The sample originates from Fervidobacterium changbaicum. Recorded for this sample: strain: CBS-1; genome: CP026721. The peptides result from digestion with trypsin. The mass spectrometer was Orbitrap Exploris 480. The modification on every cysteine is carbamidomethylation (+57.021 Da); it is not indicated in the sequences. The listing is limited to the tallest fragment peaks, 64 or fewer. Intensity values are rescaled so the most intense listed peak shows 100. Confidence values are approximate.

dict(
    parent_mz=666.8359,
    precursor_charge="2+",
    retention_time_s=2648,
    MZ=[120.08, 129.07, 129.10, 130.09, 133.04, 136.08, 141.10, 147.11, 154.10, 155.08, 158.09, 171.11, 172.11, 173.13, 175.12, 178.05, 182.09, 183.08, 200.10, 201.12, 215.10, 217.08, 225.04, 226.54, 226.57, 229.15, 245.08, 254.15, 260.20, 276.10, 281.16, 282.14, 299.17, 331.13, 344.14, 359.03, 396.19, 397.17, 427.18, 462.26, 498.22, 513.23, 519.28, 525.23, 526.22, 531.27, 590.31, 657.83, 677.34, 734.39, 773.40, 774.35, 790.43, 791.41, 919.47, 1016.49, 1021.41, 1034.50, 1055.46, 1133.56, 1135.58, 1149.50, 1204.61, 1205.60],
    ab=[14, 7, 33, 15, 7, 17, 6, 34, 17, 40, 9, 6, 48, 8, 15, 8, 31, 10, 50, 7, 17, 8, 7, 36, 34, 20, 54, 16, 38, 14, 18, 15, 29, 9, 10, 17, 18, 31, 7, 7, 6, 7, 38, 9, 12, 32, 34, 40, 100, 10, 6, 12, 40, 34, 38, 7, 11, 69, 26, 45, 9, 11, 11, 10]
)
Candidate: QAVDELSAGSDLK [very high]
Mods: none
Elemental formula: C55H93N15O23
Theoretical neutral mass: 1331.6569 Da
Precursor mass error: +0.3 ppm
Explained intensity: 69%
Bonds covered: 11 of 12
Source protein: Uncharacterized protein (CBS1_04195, A0ABX5QRE6)
Residues: 77-89
Taxon: Fervidobacterium changbaicum
Precursor neutral mass: 1331.657 Da
Residues the ladder does not order: S10-D11
Labelled peaks:
| m/z | ion |
|---|---|
| 147.11 | y1 |
| 260.20 | y2 |
| 462.26 | y4 |
| 519.28 | y5 |
| 590.31 | y6 |
| 677.34 | y7 |
| 790.43 | y8 |
| 919.47 | y9 |
| 1034.50 | y10 |
| 1133.56 | y11 |
| 1204.61 | y12 |
| 200.10 | b2 |
| 299.17 | b3 |
| 129.10 | y1-H2O |
| 130.09 | y1-NH3 |
| 773.40 | y8-NH3 |
| 1016.49 | y10-H2O |
| 182.09 | b2-H2O |
| 183.08 | b2-NH3 |
| 281.16 | b3-H2O |
| 282.14 | b3-NH3 |
| 396.19 | b4-H2O |
| 397.17 | b4-NH3 |
| 525.23 | b5-H2O |
| 1055.46 | b11-H2O |
| 172.11 | a2 |
| 657.83 | precursor-H2O²⁺ |
| 129.07 | internal-AG |
| 171.11 | internal-AV |
| 173.13 | internal-LS-CO |
| 201.12 | internal-LS |
| 215.10 | internal-VD |
| 217.08 | internal-DE-CO |
| 245.08 | internal-DE |
| 331.13 | internal-AGSD |
| 344.14 | internal-VDE |